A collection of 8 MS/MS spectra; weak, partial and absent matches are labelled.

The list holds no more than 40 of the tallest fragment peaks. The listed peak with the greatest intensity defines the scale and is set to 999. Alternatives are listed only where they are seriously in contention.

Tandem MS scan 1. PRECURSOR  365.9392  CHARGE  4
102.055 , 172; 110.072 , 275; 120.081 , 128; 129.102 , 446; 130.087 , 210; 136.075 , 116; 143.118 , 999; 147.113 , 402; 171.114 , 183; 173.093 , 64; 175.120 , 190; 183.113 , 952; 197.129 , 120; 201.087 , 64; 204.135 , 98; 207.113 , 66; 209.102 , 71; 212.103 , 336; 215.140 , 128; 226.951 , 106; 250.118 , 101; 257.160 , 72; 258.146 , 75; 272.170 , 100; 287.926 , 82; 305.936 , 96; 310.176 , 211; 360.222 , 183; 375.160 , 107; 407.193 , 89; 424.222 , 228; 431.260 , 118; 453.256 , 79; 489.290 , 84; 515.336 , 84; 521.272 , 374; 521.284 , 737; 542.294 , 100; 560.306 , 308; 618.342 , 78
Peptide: unassigned

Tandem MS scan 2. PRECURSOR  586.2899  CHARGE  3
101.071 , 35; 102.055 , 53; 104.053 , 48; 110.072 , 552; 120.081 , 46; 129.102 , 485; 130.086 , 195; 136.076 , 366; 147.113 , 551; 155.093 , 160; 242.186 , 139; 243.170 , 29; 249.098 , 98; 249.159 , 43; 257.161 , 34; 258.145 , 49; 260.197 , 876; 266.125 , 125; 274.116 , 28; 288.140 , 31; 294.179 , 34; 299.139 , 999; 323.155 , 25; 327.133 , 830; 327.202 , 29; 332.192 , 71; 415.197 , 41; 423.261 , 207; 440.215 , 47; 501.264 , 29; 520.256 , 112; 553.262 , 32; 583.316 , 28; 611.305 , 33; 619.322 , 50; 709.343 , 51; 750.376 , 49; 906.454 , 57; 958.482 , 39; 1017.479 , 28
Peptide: no peptide assigned

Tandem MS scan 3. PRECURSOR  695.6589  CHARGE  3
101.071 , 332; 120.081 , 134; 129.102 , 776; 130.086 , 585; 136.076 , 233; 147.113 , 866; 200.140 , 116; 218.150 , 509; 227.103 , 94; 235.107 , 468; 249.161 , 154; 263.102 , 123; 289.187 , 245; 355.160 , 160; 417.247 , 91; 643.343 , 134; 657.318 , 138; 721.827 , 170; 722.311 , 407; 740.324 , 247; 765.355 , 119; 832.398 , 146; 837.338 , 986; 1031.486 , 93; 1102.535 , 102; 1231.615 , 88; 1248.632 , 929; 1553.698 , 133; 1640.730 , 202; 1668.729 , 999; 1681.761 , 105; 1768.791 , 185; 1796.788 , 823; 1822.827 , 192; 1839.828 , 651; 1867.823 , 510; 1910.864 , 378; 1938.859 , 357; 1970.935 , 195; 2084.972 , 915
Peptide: no peptide assigned

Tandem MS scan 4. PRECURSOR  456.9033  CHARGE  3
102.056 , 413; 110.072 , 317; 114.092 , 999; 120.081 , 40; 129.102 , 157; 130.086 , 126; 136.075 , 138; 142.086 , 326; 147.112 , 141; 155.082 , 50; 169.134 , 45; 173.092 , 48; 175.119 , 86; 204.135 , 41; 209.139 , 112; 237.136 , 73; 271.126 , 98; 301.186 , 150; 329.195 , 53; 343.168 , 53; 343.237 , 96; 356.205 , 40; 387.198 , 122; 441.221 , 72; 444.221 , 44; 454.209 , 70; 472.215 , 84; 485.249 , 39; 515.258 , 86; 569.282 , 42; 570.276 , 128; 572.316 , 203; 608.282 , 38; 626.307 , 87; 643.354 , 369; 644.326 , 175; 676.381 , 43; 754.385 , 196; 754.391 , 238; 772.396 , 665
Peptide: unidentified

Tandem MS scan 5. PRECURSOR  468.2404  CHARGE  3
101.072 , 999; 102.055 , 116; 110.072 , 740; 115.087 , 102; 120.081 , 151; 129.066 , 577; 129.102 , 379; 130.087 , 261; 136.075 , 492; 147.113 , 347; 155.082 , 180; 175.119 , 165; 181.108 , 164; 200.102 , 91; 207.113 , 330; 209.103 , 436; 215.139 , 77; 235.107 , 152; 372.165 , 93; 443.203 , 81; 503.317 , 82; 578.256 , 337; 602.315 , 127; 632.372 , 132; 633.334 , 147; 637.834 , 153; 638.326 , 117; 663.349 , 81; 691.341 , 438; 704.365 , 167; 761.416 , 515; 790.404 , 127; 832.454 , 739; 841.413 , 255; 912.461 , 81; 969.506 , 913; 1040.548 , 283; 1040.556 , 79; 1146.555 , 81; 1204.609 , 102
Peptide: no confident match

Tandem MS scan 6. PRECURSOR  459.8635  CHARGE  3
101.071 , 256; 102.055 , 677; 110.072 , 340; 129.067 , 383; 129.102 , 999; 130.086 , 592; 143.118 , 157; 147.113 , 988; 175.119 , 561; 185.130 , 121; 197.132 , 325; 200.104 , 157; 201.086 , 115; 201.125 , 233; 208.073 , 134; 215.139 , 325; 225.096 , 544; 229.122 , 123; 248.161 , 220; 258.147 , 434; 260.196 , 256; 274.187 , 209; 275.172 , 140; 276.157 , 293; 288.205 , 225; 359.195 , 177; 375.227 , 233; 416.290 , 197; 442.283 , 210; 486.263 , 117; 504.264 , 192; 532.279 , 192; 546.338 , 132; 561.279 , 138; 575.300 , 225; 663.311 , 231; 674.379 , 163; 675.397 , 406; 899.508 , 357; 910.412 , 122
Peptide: no confident match

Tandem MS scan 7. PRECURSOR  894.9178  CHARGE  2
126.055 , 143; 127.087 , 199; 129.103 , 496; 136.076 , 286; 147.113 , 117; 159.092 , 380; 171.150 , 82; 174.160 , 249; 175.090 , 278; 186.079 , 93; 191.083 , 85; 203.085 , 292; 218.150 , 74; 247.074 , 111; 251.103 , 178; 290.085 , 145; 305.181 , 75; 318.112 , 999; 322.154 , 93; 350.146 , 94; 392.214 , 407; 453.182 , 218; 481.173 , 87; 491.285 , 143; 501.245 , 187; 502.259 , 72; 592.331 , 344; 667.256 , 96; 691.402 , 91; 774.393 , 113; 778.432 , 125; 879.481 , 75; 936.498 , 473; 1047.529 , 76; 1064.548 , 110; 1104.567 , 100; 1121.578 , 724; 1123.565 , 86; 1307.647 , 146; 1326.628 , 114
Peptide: unidentified

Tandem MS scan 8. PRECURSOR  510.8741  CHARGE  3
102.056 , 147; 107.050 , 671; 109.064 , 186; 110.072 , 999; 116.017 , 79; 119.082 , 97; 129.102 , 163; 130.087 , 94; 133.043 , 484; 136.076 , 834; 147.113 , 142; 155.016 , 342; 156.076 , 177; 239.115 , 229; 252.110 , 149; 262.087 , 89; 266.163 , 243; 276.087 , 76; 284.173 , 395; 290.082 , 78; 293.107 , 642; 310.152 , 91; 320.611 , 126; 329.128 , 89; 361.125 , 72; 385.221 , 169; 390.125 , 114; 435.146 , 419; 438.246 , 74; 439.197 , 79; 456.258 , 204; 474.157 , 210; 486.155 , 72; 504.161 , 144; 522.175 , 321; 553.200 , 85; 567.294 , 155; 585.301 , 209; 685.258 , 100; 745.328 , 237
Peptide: no reliable match

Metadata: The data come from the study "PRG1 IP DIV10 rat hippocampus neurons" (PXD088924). Sample organism: Rattus norvegicus. Proteins were subjected to digestion with trypsin. Spectra from Q Exactive HF-X. These are deconvoluted peaks, so an ion of higher charge, the precursor included, can appear at its 1+ m/z.